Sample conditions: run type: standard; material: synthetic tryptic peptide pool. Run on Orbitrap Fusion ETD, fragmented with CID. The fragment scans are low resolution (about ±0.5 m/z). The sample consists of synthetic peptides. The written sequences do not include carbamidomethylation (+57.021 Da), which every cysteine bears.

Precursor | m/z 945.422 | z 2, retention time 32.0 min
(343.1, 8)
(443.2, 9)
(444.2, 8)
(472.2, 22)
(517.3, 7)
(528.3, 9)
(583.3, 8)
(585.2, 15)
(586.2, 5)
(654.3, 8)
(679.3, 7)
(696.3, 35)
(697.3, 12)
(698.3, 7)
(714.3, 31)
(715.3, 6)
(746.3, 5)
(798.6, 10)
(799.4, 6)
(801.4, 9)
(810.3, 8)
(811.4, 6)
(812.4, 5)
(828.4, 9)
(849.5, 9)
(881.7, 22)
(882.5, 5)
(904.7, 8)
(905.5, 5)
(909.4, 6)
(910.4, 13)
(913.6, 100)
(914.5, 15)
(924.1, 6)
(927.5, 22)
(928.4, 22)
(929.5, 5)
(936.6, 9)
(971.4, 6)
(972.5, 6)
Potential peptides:
1) FM[Oxidation]GEM[Oxidation]QYGLFHGEGVR (confidence 90%)
Mods: oxidation on M2 and oxidation on M5
Molecular formula: C83H120N22O25S2
Calculated mass: 1888.8236 Da
Intensity explained: 18%
Backbone bonds with an ion: 5 of 15
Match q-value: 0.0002
Precursor neutral mass: 1888.829 Da
Order not fixed by the main ion series: F1-M2, G3-Y7, G8-L9, G12-R16
What each peak is: 443.2 (y4-NH3) | 517.3 (y5) | 654.3 (y6) | 696.3 (y12-H2O 2+) | 798.6 (y14 2+) | 801.4 (y7) | 936.6 (precursor-H2O 2+) | 971.4 (y9)